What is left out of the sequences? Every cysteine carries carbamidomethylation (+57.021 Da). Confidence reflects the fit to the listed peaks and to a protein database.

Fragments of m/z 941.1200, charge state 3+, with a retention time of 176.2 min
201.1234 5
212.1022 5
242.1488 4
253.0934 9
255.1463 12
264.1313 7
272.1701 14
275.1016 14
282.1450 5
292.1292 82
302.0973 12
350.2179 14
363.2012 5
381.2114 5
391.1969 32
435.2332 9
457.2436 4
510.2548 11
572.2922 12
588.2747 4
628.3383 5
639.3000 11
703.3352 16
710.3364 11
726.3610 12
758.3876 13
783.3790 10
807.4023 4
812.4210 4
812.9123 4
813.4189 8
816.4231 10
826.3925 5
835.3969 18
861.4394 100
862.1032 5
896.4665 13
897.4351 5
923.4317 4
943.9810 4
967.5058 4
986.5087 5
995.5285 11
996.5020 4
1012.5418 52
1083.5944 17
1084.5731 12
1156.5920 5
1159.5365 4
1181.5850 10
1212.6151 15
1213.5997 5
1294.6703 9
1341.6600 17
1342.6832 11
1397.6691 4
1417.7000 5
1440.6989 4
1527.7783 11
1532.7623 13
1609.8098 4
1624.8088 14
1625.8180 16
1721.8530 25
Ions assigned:
  272.17 y2
  435.23 y3
  572.29 y4
  703.34 y5
  816.42 y6
  1012.54 y8
  1083.59 y9
  1212.62 y10
  1341.66 y11
  1527.78 y13
  1624.81 y14
  812.91 y14++
  1721.85 y15
  861.44 y15++
  292.13 b2
  391.20 b3
  255.15 y2-NH3
  995.53 y8-NH3
  275.10 b2-NH3
  264.13 a2
  363.20 a3
  282.15 int(PPS)
  302.10 int(DGE)
  381.21 int(PPSV)
  510.25 int(PPSVE)
  639.30 int(PPSVEE)
  813.42 y14++ isotope
  1625.82 y14 isotope
Ranking:
  YQVLDGEMYPPSVEEAPVLMHYPR as its M+1 isotope - 0.90
Formula: C128H190N30O38S2; Monoisotopic mass: 2819.3299 Da; Bond coverage: 14 of 23; From protein: Prostaglandin G/H synthase 1 (PTGS1, P23219); Location: 253-276; Organism: Homo sapiens; Observed mass: 2820.338 Da (M+1 peak); Order taken from the database: Y1-Q2, L4-Y9, S12-V13, P17-V18, P23-R24

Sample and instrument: The specimen is from Homo sapiens. Sample conditions: material: colon mucosa biopsy (sigmoid); clinical group: healthy control; method: nanoLC C18, Q Exactive Plus, positive DDA, label-free. Peptides were produced with trypsin as the protease. MS/MS fragmentation: HCD.